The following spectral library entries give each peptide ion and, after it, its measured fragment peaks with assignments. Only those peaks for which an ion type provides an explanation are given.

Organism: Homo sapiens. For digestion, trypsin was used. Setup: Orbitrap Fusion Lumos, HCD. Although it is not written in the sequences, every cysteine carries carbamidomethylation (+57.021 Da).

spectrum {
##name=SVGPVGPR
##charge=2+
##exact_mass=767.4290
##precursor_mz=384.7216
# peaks
(127.09 11)[internal GP-CO] (155.08 13)[internal GP] (158.09 4)[y1-NH3] (159.11 95)[a2] (175.12 25)[y1] (187.11 16)[b2]
(255.15 5)[y2-NH3] (263.16 16)[y5 2+] (272.17 4)[y2] (312.17 7)[y3-NH3] (329.19 27)[y3] (428.26 21)[y4]
(525.31 13)[y5] (565.31 6)[y6-NH3] (582.34 100)[y6]
}
Posterior probability: 99%

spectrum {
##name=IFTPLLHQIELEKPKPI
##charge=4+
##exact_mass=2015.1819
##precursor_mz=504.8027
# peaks
(171.11 11)[internal TP-CO] (199.11 10)[internal TP] (211.14 23)[y2-H2O] (221.13 47)[internal FT-CO] (226.16 51)[internal KP] (229.15 96)[y2]
(233.17 82)[a2] (249.12 25)[internal FT] (251.15 10)[internal LH] (261.16 32)[b2] (312.19 10)[internal TPL] (454.30 33)[y4]
(552.34 100)[y14 3+] (582.40 21)[y5] (586.02 37)[y15 3+] (589.35 33)[y10-NH3 2+] (629.04 18)[b16 3+] (666.39 46)[y11 2+]
(702.43 12)[internal PLLHQI] (711.44 19)[y6] (713.93 27)[y12-H2O 2+] (722.93 34)[y12 2+] (779.47 25)[y13 2+] (824.52 27)[y7]
(828.00 89)[y14 2+] (953.57 31)[y8] (1066.65 22)[y9] (1194.71 15)[y10]
}
Posterior probability: 99%

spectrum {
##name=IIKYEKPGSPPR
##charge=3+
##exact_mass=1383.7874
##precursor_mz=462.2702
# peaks
(136.08 8)[imm. Y] (175.12 20)[y1] (199.18 50)[a2] (227.18 9)[b2] (305.67 15)[y6 2+] (369.22 9)[y3]
(369.72 8)[y7 2+] (386.88 10)[y10 3+] (421.21 12)[internal KYE] (513.28 20)[y5] (515.77 21)[y9 2+] (549.30 12)[internal KYEK]
(571.31 6)[y10-NH3 2+] (579.82 51)[y10 2+] (610.33 100)[y6] (636.36 10)[y11 2+] (738.42 13)[y7] (867.47 16)[y8]
(1030.53 14)[y9]
}
Posterior probability: 99%

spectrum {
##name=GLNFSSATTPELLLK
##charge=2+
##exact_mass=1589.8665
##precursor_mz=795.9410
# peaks
(143.12 42)[a2] (147.11 14)[y1] (171.11 34)[b2] (199.18 13)[internal LL-CO] (227.10 12)[internal PE] (227.18 15)[internal LL]
(228.13 13)[internal LN] (234.12 44)[internal NF-CO] (260.20 17)[y2] (262.12 26)[internal NF] (285.16 63)[b3] (340.19 23)[internal PEL]
(373.28 16)[y3] (404.23 16)[a4] (432.22 11)[b4] (453.27 20)[internal PELL] (486.37 19)[y4] (566.35 10)[internal PELLL]
(712.46 84)[y6] (813.51 31)[y7] (914.56 59)[y8] (985.59 43)[y9] (1072.62 76)[y10] (1141.65 12)[y11-H2O]
(1159.66 100)[y11] (1306.72 23)[y12] (1307.73 24)[y12 isotope]
}
Posterior probability: 99%

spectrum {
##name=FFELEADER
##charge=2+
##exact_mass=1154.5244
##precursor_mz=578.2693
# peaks
(120.08 100)[imm. F] (175.12 21)[y1] (267.15 67)[a2] (277.12 10)[internal FE] (295.14 27)[b2] (304.16 37)[y2]
(424.19 12)[b3] (490.23 15)[y4] (619.27 27)[y5] (732.35 47)[y6] (843.38 11)[y7-H2O] (861.39 75)[y7]
(1008.46 16)[y8]
}
Posterior probability: 99%